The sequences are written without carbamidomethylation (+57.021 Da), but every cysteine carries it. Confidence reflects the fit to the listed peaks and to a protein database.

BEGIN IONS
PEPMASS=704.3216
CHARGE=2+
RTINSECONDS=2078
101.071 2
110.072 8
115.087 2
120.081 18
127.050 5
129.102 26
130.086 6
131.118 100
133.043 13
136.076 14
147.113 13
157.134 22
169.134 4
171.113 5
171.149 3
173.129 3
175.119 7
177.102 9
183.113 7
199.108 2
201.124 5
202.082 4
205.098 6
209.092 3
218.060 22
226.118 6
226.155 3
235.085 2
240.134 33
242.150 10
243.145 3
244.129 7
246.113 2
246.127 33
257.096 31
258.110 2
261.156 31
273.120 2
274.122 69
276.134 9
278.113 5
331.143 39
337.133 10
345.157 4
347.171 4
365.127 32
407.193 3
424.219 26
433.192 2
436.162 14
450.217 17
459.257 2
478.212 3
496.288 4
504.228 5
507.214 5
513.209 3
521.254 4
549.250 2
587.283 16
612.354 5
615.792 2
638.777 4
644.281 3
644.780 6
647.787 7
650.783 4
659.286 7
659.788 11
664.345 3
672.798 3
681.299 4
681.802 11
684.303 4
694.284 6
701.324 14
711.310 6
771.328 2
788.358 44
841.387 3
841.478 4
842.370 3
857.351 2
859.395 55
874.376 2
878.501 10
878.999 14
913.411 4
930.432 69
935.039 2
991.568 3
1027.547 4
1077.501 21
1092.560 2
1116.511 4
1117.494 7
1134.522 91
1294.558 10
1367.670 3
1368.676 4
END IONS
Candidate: LCGFAASNYYNK
Probability: 99%
Modifications: only the fixed ones | Monoisotopic mass: 1406.6289 Da | Bonds covered: 11 of 11 | Protein: Glutathione S-transferase (H16_A1103, Q0KCM7) | Residues: 4-15 | Taxon: Cupriavidus necator | Measured neutral mass: 1406.629 Da | Order taken from the database: none
Annotation: y10 at 1134.522 | b2 at 274.122 | y8 at 930.432 | y7 at 859.395 | y6 at 788.358 | b3 at 331.143 | a2 at 246.127 | CGF internal at 365.127 | y2 at 261.156 | y1-H2O at 129.102 | y3 at 424.219 | CG internal at 218.060 | y9 at 1077.501 | imm(F) at 120.081 | a4 at 450.217 | y4 at 587.283 | imm(Y) at 136.076 | y5 at 701.324 | CGFA internal at 436.162 | y1 at 147.113 | imm(C(cam)) at 133.043 | y11 at 1294.558 | GF-CO internal at 177.102 | GFA internal at 276.134 | y10-NH3 at 1117.494 | y2-NH3 at 244.129 | GF internal at 205.098 | y1-NH3 at 130.086 | NY internal at 278.113 | y11-H2O^2+ at 638.777 | a5 at 521.254 | y8-NH3 at 913.411 | y5-NH3 at 684.303 | GFAA internal at 347.171 | SN internal at 202.082 | y10-H2O at 1116.511 | b4 at 478.212 | y3-NH3 at 407.193 | y2-H2O at 243.145 | y7-NH3 at 842.370 | y7-H2O at 841.387 | b5 at 549.250 | ASN internal at 273.120 | y6-NH3 at 771.328

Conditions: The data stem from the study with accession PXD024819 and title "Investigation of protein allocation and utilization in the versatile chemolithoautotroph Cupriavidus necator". Sampled organism(s): Cupriavidus necator H16. The sample: strain: H16 (DSM 428); genome: GCA_000009285.2; material: whole cells; setting: chemostat steady state; medium: minimal medium, ammonium limitation (fructose carbon source); dilution rate: 0.25 per hour. Digestion enzyme: trypsin. How were the spectra acquired? On Q Exactive HF, using HCD.